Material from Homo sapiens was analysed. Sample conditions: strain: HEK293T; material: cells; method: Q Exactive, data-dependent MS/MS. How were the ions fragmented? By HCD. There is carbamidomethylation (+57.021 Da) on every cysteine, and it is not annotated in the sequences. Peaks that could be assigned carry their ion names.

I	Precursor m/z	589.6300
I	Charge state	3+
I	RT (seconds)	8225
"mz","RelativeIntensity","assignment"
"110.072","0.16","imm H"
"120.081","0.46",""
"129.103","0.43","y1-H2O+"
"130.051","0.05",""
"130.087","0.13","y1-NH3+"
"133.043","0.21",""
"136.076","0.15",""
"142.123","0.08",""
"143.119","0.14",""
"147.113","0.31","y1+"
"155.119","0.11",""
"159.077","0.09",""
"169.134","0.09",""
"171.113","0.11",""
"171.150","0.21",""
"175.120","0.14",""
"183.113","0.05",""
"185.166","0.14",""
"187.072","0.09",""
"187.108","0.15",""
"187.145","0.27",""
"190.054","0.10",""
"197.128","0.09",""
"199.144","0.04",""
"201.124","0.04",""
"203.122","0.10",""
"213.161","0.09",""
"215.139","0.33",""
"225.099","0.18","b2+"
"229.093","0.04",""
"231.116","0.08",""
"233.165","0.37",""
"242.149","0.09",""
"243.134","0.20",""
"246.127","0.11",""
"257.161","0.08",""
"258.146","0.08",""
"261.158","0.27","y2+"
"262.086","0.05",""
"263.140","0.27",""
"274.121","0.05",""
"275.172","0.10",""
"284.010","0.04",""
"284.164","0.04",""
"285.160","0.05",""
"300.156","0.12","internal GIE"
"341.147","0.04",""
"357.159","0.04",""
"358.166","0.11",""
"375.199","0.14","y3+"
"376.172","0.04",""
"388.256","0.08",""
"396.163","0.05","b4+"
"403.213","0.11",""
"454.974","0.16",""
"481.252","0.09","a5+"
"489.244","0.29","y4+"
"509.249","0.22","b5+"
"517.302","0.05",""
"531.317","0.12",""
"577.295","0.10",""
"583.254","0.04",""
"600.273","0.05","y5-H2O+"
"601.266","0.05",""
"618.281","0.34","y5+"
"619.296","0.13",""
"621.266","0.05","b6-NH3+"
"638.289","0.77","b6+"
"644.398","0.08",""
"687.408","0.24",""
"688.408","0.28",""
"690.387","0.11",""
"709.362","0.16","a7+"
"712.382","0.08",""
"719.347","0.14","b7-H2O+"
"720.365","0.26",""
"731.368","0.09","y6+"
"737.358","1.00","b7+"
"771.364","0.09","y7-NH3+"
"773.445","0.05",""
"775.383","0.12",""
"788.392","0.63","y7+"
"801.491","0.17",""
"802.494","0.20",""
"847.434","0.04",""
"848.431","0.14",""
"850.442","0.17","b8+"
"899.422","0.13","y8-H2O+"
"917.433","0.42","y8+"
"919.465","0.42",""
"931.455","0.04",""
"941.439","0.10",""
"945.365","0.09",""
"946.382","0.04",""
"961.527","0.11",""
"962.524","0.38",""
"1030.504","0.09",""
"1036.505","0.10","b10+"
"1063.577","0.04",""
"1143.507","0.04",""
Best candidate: SHNGIEVIEGLENNNK (near certain, 99%)
Molecular formula: C73H119N23O28 | Theoretical neutral mass: 1765.8595 Da | From protein: Protein phosphatase 1 regulatory subunit 7 (PPP1R7, Q15435) | Position in protein: 260-275 | Protein's organism: Homo sapiens | Residues the ladder does not order: S1-H2, N3-G4